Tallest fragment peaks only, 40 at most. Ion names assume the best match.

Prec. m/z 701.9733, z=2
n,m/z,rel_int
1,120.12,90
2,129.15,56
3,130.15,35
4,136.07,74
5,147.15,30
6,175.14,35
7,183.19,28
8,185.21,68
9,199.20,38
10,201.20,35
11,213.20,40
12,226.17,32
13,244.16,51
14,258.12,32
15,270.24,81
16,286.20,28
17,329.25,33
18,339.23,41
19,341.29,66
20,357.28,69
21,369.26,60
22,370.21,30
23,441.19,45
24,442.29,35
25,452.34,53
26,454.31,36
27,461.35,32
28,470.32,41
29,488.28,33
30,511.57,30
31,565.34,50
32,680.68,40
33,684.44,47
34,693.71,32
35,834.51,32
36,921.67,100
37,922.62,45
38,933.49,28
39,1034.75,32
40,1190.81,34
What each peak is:
921.67	y8
270.24	b3
357.28	y3
185.21	a2
341.29	a4
369.26	b4
129.15	y1-H2O
452.34	y4-H2O
922.62	y8 isotope
339.23	y3-H2O
470.32	y4
213.20	b2
1190.81	y11
1034.75	y9
461.35	y8++
147.15	y1
933.49	b9
Peptide call: VLGVIPQLIIPIK (probable)
Modified residues: none
Molecular formula: C69H123N15O15
Mass error: -0.2 ppm
Bonds covered: 7 of 12
Protein: Uncharacterized protein (A0A913X089)
Protein positions: 145-157
Protein's organism: Exaiptasia diaphana

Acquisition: Species: Exaiptasia diaphana. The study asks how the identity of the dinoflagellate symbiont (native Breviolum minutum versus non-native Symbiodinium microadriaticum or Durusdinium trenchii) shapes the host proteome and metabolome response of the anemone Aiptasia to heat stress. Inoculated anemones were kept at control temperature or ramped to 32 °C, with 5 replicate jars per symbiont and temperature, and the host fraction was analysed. Experimental condition: material: host tissue fraction (symbionts removed). The peptides result from digestion with trypsin. Run on Orbitrap Fusion Lumos, fragmented with HCD. The fragment scans are low resolution (about ±0.5 m/z).